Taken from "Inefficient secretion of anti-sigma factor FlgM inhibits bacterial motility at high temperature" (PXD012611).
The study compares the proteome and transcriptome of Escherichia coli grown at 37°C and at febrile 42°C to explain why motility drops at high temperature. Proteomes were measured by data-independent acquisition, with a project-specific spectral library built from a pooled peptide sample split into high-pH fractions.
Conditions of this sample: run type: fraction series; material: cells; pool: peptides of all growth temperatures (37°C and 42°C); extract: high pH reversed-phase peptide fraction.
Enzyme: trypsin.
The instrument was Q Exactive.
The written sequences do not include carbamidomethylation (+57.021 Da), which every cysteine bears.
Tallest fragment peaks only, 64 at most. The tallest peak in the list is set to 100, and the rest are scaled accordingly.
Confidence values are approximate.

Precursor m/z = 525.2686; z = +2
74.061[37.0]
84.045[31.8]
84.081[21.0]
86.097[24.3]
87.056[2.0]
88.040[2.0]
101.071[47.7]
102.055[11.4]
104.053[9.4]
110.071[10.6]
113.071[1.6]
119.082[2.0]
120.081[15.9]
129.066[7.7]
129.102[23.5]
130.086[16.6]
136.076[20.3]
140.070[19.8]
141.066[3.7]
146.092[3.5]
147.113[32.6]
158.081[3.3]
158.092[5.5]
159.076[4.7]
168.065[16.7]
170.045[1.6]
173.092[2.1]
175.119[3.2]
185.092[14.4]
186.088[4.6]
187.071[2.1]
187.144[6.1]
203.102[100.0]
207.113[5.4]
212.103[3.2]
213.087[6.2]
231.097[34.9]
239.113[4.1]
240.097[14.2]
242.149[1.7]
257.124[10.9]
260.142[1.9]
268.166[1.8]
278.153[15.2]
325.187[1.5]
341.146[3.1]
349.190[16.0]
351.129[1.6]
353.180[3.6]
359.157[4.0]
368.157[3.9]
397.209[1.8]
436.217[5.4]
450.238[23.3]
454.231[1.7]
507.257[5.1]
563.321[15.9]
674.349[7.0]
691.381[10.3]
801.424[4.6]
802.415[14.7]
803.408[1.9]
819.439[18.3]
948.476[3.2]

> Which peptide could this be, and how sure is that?
TEQQLTAMK
Confidence: almost certain

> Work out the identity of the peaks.
147.11  y1
278.15  y2
349.19  y3
450.24  y4
563.32  y5
691.38  y6
819.44  y7
948.48  y8
231.10  b2
359.16  b3
129.10  y1-H2O
130.09  y1-NH3
260.14  y2-H2O
674.35  y6-NH3
801.42  y7-H2O
802.42  y7-NH3
213.09  b2-H2O
341.15  b3-H2O
74.06  a1
203.10  a2
173.09  internal TA
242.15  internal QL
257.12  internal QQ
84.05  immonium E-H2O
84.08  immonium K-NH3
86.10  immonium L/I
101.07  immonium Q
102.06  immonium E
104.05  immonium M